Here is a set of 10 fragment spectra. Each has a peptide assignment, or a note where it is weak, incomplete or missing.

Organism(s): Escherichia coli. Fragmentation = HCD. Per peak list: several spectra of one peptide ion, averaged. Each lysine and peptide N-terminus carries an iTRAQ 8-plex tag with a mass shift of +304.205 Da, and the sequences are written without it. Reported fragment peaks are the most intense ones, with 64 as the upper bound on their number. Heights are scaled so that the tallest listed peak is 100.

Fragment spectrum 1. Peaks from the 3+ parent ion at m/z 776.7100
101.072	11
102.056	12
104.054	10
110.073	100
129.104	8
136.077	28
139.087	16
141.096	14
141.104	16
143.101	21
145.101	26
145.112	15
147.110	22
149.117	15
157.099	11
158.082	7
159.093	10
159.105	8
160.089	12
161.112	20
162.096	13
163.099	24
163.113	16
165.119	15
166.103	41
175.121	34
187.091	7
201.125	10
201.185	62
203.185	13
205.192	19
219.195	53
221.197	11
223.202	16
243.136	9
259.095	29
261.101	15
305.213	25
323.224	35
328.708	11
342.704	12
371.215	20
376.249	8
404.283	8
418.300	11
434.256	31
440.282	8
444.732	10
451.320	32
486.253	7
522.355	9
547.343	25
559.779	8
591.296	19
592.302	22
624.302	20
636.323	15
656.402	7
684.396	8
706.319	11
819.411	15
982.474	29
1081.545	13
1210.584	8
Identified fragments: 175.12 = y1 +R | 591.30 = y5 | 706.32 = y6 +D | 819.41 = y7 +L | 982.47 = y8 +Y | 1081.55 = y9 +V | 1210.58 = y10 +E | 434.26 = b1 +E | 547.34 = b2 +L | 684.40 = b3 +H | 342.70 = b3 2+ | 371.22 = b4 2+ +G | 444.73 = b5 2+ +M[+15.9949] | 559.78 = b7 2+ +TE | 624.30 = b8 2+ +E | 486.25 = b6-H2O 2+ | 656.40 = a3 | 102.06 = immonium E | 104.05 = immonium M | 110.07 = immonium H | 136.08 = immonium Y | 305.21 = intact tag
Candidates, best first:
- ELHGM[+15.9949]TEEVYLDEMVGR	99%

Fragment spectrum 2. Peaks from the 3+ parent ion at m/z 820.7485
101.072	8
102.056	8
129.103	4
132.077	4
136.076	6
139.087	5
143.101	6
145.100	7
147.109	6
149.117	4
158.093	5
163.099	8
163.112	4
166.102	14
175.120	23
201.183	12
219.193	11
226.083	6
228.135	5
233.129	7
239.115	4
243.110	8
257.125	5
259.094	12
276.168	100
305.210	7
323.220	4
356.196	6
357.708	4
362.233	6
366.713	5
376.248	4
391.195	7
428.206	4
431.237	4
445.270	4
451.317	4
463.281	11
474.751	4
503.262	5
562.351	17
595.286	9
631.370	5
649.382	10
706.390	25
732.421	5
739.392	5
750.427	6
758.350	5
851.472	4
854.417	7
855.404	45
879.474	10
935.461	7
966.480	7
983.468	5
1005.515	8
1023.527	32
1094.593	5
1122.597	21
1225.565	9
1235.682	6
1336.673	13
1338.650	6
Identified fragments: 175.12 = y1 +R | 276.17 = y2 +T | 391.20 = y3 +N[+0.9840] | 595.29 = y5 +GF | 758.35 = y6 +Y | 855.40 = y7 +P | 428.21 = y7 2+ | 983.47 = y8 +Q | 1225.57 = y10 +NQ | 1338.65 = y11 +L | 362.23 = b1 +G | 463.28 = b2 +T | 562.35 = b3 +V | 649.38 = b4 +S | 750.43 = b5 +T | 879.47 = b6 +E | 1023.53 = b8 +SG | 1122.60 = b9 +V | 1235.68 = b10 +L | 158.09 = y1-NH3 | 445.27 = b2-H2O | 631.37 = b4-H2O | 732.42 = b5-H2O | 1005.52 = b8-H2O | 851.47 = a6 | 1094.59 = a9 | 228.14 = internal LN | 243.11 = internal NQ | 257.13 = internal QQ | 356.20 = internal LNQ | 101.07 = immonium Q | 102.06 = immonium E | 136.08 = immonium Y | 305.21 = intact tag
Candidates, best first:
- GTVSTESGVLNQQPYGFN[+0.9840]TR	99%

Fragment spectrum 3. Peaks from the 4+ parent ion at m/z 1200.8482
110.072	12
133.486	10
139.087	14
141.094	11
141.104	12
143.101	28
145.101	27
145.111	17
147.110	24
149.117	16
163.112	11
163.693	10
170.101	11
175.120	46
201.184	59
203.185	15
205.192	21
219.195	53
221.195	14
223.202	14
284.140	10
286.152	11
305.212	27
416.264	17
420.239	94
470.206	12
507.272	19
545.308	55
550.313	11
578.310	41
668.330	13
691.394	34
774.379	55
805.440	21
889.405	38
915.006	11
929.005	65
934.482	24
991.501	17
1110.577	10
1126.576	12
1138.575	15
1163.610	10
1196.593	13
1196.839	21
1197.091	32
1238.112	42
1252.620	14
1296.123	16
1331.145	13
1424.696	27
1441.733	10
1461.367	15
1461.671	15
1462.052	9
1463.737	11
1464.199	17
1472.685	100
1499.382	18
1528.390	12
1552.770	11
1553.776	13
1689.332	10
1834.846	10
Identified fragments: 175.12 = y1 +R | 416.26 = y3 +IQ | 545.31 = y4 +E | 774.38 = y6 +ND | 889.41 = y7 +D | 1834.85 = y17 | 1238.11 = y23 2+ | 1331.15 = y25 2+ +AD | 1472.69 = y27 2+ +PW | 420.24 = b1 +D | 507.27 = b2 +S | 578.31 = b3 +A | 691.39 = b4 +I | 805.44 = b5 +N | 934.48 = b6 +E | 991.50 = b7 +G | 1138.58 = b8 +F | 1252.62 = b9 +N | 1424.70 = b11 +TA | 929.01 = b12 2+ +K | 1163.61 = b16 2+ | 286.15 = y2-NH3 | 1464.20 = y27-NH3 2+ | 550.31 = a3 | 1110.58 = a8 | 1196.59 = p-NH3 4+ | 284.14 = internal PW | 470.21 = internal PWAD | 305.21 = intact tag | 1196.84 = p-NH3 4+ 13C | 1197.09 = p-NH3 4+ 13C2
Candidates, best first:
- DSAINEGFNTAKPWADAVISNRPFAGNTGSVDDNDEIQR	99%

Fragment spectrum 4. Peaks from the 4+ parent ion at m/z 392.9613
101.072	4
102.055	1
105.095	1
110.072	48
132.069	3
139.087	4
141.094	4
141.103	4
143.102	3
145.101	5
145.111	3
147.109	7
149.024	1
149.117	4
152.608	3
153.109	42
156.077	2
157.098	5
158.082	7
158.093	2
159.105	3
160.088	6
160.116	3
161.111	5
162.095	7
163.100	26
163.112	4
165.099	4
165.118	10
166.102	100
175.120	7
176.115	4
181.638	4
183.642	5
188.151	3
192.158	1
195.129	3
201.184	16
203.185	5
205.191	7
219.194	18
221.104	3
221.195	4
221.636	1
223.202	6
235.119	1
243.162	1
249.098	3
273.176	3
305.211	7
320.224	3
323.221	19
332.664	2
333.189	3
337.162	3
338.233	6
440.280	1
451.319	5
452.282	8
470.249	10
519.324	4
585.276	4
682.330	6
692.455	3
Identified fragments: 175.12 = y1 +R | 333.19 = y3 +TG | 470.25 = y4 +H | 585.28 = y5 +N[+0.9840] | 682.33 = y6 +P | 452.28 = b1 +F | 158.09 = y1-NH3 | 332.66 = y6-H2O 2+ | 101.07 = immonium Q | 110.07 = immonium H | 305.21 = intact tag
Candidates, best first:
- FVAQHPN[+0.9840]HTGR	99%

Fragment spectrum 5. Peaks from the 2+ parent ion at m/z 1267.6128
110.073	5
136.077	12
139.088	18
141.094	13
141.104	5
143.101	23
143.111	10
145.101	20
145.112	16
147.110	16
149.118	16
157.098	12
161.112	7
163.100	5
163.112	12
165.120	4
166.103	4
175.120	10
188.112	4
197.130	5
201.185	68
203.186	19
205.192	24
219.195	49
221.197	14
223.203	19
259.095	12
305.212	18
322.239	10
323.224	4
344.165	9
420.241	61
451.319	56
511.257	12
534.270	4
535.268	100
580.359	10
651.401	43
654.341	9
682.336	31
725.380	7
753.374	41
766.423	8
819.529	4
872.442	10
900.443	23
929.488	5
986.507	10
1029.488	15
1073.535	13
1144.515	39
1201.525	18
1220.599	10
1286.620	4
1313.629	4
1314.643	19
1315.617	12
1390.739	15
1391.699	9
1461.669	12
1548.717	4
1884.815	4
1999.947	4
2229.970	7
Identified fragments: 451.32 = y1 +K | 580.36 = y2 +E | 651.40 = y3 +A | 766.42 = y4 +D | 929.49 = y5 +Y | 986.51 = y6 +G | 1073.54 = y7 +S | 1220.60 = y8 +F | 1390.74 = y10 +GL | 1999.95 = y15 | 420.24 = b1 +D | 535.27 = b2 +D | 682.34 = b3 +F | 753.37 = b4 +A | 900.44 = b5 +F | 1029.49 = b6 +E | 1144.52 = b7 +D | 1201.53 = b8 +G | 1314.64 = b9 +L | 1461.67 = b10 +F | 1548.72 = b11 +S | 654.34 = a3 | 725.38 = a4 | 872.44 = a5 | 1286.62 = a9 | 136.08 = immonium Y | 305.21 = intact tag
Candidates, best first:
- DDFAFEDGLFSGYDAEK	99%

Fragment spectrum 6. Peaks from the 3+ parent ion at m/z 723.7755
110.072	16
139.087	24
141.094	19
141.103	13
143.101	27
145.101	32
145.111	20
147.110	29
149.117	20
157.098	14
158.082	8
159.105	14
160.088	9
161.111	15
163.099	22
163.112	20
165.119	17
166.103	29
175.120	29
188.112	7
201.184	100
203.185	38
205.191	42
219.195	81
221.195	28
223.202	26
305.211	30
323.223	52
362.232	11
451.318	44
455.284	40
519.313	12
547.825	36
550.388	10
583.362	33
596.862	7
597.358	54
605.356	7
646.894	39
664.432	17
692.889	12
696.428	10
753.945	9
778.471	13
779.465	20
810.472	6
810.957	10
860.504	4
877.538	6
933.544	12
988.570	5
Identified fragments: 451.32 = y1 +K | 550.39 = y2 +V | 664.43 = y3 +N | 778.47 = y4 +N | 877.54 = y5 +V | 362.23 = b1 +G | 455.28 = b3 2+ +KD | 519.31 = b4 2+ +Q | 547.83 = b5 2+ +G | 597.36 = b6 2+ +V | 646.89 = b7 2+ +V | 696.43 = b8 2+ +V | 810.47 = b10 2+ +NN | 860.50 = y5-NH3 | 305.21 = intact tag
Candidates, best first:
- GKDQGVVVNNVK	99%

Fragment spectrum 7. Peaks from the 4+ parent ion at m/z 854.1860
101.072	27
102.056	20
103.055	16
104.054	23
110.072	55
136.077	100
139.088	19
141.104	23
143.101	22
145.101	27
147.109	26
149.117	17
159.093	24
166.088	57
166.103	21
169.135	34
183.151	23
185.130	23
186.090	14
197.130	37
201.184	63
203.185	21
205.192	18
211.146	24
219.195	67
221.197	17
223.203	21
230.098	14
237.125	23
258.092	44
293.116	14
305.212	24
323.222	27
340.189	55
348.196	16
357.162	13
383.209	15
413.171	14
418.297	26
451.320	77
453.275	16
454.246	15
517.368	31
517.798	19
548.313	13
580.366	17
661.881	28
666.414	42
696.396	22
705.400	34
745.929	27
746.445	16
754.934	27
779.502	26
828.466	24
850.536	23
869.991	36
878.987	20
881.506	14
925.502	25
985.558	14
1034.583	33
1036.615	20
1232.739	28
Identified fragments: 166.09 = y1 +F | 237.13 = y2 +A | 548.31 = b4 2+ | 661.88 = b6 2+ +VQ | 705.40 = b7 2+ +S | 754.93 = b8 2+ +V | 828.47 = b9 2+ +F | 878.99 = b10 2+ +T | 985.56 = b13 2+ +VGG | 696.40 = b7-H2O 2+ | 745.93 = b8-H2O 2+ | 869.99 = b10-H2O 2+ | 101.07 = immonium Q | 102.06 = immonium E | 305.21 = intact tag
Candidates, best first:
- EKDNVQSVFTVGGFGFSGQGQNN[+0.9840]GLAF	75%
- EKDNVQSVFTVGGFGFSGQGQN[+0.9840]NGLAF	15%

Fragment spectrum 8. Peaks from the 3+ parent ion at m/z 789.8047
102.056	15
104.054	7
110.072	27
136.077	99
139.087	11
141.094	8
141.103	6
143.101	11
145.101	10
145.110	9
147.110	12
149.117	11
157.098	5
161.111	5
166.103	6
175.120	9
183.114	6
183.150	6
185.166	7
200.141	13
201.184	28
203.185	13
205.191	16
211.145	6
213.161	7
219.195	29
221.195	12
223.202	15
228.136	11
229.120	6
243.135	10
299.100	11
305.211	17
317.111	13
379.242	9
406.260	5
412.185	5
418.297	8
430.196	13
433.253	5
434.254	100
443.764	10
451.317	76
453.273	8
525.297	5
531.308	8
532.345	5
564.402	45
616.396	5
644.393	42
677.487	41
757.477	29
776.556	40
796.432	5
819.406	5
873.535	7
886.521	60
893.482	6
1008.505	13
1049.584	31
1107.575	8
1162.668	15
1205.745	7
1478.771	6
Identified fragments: 451.32 = y1 +K | 564.40 = y2 +L | 677.49 = y3 +L | 776.56 = y4 +V | 1205.75 = y8 | 434.25 = b1 +E | 531.31 = b2 +P | 644.39 = b3 +I | 757.48 = b4 +I | 886.52 = b5 +E | 1049.58 = b6 +Y | 1162.67 = b7 +L | 1478.77 = b10 +N[+0.9840]SN | 406.26 = a1 | 616.40 = a3 | 183.15 = internal PI-CO | 185.17 = internal IV-CO | 200.14 = internal NI-CO | 211.15 = internal PI | 213.16 = internal IV | 228.14 = internal NI | 229.12 = internal LN[+0.9840] | 243.14 = internal IE | 299.10 = internal N[+0.9840]SN-H2O | 317.11 = internal N[+0.9840]SN | 430.20 = internal LN[+0.9840]SN | 453.27 = internal PIIE | 102.06 = immonium E | 136.08 = immonium Y | 305.21 = intact tag
Candidates, best first:
- EPIIEYLN[+0.9840]SNIVLLK	50%
- EPIIEYLNSN[+0.9840]IVLLK	45%

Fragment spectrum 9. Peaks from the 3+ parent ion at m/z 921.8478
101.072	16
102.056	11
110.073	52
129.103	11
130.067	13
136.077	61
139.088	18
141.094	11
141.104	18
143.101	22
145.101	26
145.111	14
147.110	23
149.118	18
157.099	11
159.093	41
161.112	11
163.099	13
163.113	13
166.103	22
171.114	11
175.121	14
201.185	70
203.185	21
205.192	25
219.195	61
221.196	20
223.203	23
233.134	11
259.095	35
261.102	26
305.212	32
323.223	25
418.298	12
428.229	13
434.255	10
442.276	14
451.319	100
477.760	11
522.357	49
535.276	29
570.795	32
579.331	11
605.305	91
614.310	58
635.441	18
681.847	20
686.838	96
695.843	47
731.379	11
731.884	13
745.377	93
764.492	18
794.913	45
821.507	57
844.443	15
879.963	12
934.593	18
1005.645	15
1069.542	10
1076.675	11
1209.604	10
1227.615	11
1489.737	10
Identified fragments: 451.32 = y1 +K | 522.36 = y2 +A | 635.44 = y3 +L | 764.49 = y4 +E | 821.51 = y5 +G | 934.59 = y6 +L | 1005.65 = y7 +A | 1076.68 = y8 +A | 442.28 = b1 +H | 579.33 = b2 +H | 428.23 = b4 2+ +FE | 477.76 = b5 2+ +V | 1069.54 = b6 +D | 535.28 = b6 2+ | 570.80 = b7 2+ +A | 1227.62 = b8 +S | 614.31 = b8 2+ | 695.84 = b9 2+ +Y | 1489.74 = b10 +V | 745.38 = b10 2+ | 794.91 = b11 2+ +V | 844.44 = b12 2+ +V | 879.96 = b13 2+ +A | 1209.60 = b8-H2O | 605.31 = b8-H2O 2+ | 686.84 = b9-H2O 2+ | 171.11 = internal VA | 102.06 = immonium E | 110.07 = immonium H | 136.08 = immonium Y | 305.21 = intact tag
Candidates, best first:
- HHFEVDASYVVVAALGELAK	99%

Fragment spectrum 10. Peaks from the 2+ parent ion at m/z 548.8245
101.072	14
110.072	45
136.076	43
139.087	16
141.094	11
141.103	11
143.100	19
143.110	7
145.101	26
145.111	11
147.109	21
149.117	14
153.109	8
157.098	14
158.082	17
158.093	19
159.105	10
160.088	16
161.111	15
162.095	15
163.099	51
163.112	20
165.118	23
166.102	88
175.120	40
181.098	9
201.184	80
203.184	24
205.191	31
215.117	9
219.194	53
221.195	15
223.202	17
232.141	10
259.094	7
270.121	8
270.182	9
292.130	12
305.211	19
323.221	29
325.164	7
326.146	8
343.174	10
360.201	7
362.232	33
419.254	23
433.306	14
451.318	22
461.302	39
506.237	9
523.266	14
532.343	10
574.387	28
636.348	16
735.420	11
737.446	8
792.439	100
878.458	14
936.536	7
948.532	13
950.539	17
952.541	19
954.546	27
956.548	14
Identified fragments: 175.12 = y1 +R | 232.14 = y2 +G | 360.20 = y3 +Q | 523.27 = y4 +Y | 636.35 = y5 +I | 735.42 = y6 +V | 362.23 = b1 +G | 461.30 = b2 +V | 574.39 = b3 +I | 737.45 = b4 +Y | 158.09 = y1-NH3 | 215.12 = y2-NH3 | 343.17 = y3-NH3 | 506.24 = y4-NH3 | 433.31 = a2 | 101.07 = immonium Q | 136.08 = immonium Y | 305.21 = intact tag
Candidates, best first:
- GVIYQGR	99%